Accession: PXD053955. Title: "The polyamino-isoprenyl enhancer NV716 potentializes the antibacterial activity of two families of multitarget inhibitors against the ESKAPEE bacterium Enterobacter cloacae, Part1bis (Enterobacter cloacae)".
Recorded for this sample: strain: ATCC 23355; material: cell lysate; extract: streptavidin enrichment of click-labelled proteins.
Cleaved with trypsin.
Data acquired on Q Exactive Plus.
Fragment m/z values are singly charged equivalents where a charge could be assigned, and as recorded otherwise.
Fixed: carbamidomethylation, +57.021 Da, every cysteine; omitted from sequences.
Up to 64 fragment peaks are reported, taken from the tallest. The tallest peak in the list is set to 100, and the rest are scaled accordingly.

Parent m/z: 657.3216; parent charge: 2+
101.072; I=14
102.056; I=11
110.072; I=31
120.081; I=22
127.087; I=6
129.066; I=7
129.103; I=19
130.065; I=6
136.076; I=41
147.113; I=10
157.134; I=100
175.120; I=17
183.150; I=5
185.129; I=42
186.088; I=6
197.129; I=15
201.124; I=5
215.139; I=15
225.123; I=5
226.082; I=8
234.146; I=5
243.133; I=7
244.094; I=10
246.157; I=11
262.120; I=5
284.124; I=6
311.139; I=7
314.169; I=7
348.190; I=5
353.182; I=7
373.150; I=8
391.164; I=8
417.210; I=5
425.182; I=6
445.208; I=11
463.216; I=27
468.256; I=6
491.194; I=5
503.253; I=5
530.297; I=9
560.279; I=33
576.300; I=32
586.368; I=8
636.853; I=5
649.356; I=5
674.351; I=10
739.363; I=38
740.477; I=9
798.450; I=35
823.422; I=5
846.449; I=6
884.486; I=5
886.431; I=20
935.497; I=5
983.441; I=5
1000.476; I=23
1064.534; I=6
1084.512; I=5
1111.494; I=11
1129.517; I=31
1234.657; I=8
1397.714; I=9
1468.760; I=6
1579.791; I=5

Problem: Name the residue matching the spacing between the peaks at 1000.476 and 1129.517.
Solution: A gap of 129.041 fits glutamate (E), residue mass 129.043.

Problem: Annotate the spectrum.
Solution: 157.134 is a(2) | 185.129 is b(2) | 136.076 is imm. Y | 739.363 is y(6) | 576.300 is y(5) | 1129.517 is y(9) | 463.216 is y(4) | 1000.476 is y(8) | 120.081 is imm. F | 886.431 is y(7) | 129.103 is y(1)-18 | 215.139 is internal IE-28 | 445.208 is y(4)-18 | 102.056 is imm. E | 147.113 is y(1) | 244.094 is internal EN | 391.164 is internal ENF | 226.082 is internal EN-18 | 373.150 is internal ENF-18 | 314.169 is b(3) | 243.133 is internal IE | 311.139 is internal FY | 425.182 is internal NFY | 225.123 is internal IE-18 | 234.146 is y(2) | 348.190 is y(3) | 983.441 is y(8)-17 | 262.120 is internal NF

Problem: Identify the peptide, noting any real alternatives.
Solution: AIENFYIS(fo)NSK (good)